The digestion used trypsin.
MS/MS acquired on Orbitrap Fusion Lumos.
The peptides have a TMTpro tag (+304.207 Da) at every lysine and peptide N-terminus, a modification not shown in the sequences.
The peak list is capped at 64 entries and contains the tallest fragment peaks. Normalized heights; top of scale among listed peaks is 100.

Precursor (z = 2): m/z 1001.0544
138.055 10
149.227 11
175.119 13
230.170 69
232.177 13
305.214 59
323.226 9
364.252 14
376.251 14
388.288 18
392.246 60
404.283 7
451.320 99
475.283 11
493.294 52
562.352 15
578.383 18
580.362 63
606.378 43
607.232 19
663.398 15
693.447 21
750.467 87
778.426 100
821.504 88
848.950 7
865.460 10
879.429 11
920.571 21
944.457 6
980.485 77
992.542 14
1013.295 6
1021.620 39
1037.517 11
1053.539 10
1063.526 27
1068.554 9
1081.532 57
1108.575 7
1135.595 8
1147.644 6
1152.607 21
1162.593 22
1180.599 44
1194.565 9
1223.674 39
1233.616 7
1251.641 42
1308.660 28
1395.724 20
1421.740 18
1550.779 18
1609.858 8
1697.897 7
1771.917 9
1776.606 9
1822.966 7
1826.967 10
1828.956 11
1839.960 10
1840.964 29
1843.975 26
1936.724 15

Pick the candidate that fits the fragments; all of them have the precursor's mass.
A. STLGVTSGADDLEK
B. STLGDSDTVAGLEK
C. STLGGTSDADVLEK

B, namely STLGDSDTVAGLEK. How many b and y ions does each candidate match? 12 for A, 23 for B and 12 for C.

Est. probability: 99%
Peak assignments:
m/z 451.320: y1
m/z 580.362: y2
m/z 693.447: y3
m/z 750.467: y4
m/z 821.504: y5
m/z 920.571: y6
m/z 1021.620: y7
m/z 1223.674: y9
m/z 1395.724: y11
m/z 1609.858: y13
m/z 392.246: b1
m/z 493.294: b2
m/z 606.378: b3
m/z 663.398: b4
m/z 778.426: b5
m/z 865.460: b6
m/z 980.485: b7
m/z 1081.532: b8
m/z 1180.599: b9
m/z 1251.641: b10
m/z 1308.660: b11
m/z 1421.740: b12
m/z 1550.779: b13
m/z 562.352: y2-H2O
m/z 475.283: b2-H2O
m/z 1063.526: b8-H2O
m/z 1162.593: b9-H2O
m/z 1233.616: b10-H2O
m/z 364.252: a1
m/z 578.383: a3
m/z 1053.539: a8
m/z 1152.607: a9
m/z 992.542: precursor-NH3++
m/z 305.214: intact tag